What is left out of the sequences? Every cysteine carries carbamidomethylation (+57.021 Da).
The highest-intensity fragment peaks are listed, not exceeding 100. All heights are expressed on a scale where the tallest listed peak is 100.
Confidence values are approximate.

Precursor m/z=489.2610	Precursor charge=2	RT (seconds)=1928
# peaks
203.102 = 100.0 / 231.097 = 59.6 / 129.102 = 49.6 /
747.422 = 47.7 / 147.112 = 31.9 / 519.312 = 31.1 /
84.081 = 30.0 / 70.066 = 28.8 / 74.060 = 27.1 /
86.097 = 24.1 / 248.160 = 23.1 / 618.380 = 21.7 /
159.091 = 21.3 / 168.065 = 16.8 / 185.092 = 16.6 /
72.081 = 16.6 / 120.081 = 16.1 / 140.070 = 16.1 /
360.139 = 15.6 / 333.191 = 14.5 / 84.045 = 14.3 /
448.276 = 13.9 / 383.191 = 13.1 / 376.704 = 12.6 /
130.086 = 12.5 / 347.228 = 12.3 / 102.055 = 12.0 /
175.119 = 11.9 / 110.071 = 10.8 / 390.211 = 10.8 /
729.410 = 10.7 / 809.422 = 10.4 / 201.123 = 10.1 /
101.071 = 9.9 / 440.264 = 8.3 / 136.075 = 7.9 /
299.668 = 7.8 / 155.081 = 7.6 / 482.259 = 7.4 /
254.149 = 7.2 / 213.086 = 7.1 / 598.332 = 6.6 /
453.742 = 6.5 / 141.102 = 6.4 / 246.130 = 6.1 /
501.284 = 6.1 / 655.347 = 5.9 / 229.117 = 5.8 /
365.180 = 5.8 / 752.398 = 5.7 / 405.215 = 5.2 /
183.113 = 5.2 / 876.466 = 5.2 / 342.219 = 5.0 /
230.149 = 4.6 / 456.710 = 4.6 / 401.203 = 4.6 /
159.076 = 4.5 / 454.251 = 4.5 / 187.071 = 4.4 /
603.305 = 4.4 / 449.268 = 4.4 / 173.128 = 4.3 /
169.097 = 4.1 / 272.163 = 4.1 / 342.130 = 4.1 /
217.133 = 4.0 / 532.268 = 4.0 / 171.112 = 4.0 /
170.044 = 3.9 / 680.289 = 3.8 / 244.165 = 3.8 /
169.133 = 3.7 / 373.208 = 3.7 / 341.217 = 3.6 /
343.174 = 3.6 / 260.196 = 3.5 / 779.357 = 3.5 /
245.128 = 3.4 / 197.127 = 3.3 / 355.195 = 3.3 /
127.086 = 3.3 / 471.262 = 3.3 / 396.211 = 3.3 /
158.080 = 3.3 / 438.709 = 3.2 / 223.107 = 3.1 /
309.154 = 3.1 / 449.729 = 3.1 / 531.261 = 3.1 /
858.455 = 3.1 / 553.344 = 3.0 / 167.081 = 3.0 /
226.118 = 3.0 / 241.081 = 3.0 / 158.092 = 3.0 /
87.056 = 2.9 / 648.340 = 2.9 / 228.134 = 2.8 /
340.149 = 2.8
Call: TEEVATVTK (firm, 99%)
Modified residues: none; Elemental formula: C41H72N10O17; Theoretical neutral mass: 976.5077 Da; Bond coverage: 8 of 8; Protein's organism: Mus musculus; Order not fixed by the main ion series: none
What each peak is: [(203.102, "a2"), (231.097, "b2"), (129.102, "y1-H2O"), (747.422, "y7"), (147.112, "y1"), (519.312, "y5"), (84.081, "K-NH3 immonium"), (74.060, "a1"), (248.160, "y2"), (618.380, "y6"), (72.081, "V immonium"), (360.139, "b3"), (84.045, "E-H2O immonium"), (448.276, "y4"), (130.086, "y1-NH3"), (347.228, "y3"), (102.055, "E immonium"), (729.410, "y7-H2O"), (201.123, "internal TV"), (213.086, "b2-H2O"), (229.117, "internal EV"), (183.113, "internal TV-H2O"), (876.466, "y8"), (230.149, "y2-H2O"), (401.203, "internal EVAT"), (173.128, "internal TV-CO"), (342.130, "b3-H2O"), (171.112, "internal VA"), (373.208, "internal ATVT"), (858.455, "y8-H2O")]

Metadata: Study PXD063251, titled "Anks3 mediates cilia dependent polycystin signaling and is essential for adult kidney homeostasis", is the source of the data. Biological source: Mus musculus. Conditions of this sample: strain: Pkd1 flox/flox; Pax8rtTA; TetOCre; material: primary kidney cell culture; extract: anti-Anks3 immunoprecipitate, 75 kDa gel band. Digestion protease: trypsin. Instrument | Q Exactive Plus.